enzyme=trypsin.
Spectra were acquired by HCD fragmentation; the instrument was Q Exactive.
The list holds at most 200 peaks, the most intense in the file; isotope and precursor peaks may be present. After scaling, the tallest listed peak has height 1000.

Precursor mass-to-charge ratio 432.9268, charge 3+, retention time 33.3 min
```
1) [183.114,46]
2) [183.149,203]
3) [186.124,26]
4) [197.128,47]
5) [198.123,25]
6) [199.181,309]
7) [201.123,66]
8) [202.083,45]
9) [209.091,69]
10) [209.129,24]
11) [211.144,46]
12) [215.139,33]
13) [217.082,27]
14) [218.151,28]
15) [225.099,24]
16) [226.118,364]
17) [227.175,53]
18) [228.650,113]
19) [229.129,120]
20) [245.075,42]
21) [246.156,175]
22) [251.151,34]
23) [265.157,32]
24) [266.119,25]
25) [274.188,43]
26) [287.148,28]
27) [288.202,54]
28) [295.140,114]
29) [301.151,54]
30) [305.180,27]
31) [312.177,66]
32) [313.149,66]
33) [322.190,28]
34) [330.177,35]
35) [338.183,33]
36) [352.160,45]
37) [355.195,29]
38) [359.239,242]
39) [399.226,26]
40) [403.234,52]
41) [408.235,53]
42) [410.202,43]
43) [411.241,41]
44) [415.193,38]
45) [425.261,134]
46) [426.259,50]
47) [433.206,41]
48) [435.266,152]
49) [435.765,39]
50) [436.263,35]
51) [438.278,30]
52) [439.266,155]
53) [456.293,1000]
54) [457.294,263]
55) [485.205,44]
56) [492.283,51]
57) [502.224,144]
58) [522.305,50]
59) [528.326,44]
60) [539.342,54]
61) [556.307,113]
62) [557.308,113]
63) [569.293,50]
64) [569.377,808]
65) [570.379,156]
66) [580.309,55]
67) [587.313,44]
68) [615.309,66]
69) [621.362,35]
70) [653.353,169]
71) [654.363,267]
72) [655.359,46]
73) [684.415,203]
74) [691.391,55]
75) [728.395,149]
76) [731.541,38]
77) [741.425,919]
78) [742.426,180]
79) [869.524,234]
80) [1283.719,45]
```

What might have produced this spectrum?
1. ILSNKGDIPIAR (confidence 0.99)

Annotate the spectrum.
y2	246.156
y3	359.239
y4	456.293
y4²⁺	228.650
y5	569.377
y7	741.425
y8	869.524
y8²⁺	435.266
y9²⁺	492.283
b2	227.175
b7	728.395
y2-NH3	229.129
y4-NH3	439.266
y8-H2O²⁺	426.259
a2	199.181
int(LS-H2O)	183.114
int(IP-CO)	183.149
int(KG)	186.124
int(LS)	201.123
int(SN)	202.083
int(IP)	211.144
int(KGD)	301.151
int(SNK)	330.177
int(NKGD)	415.193
y8²⁺ M+1	435.765
y8²⁺ M+2	436.263
y4 M+1	457.294
y5 M+1	570.379
y7 M+1	742.426

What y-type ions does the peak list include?
y2, y3, y4, y5, y7, y8 and y9.

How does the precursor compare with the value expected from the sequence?
The calculated value is m/z 432.9260, and the resulting error is +1.9 ppm.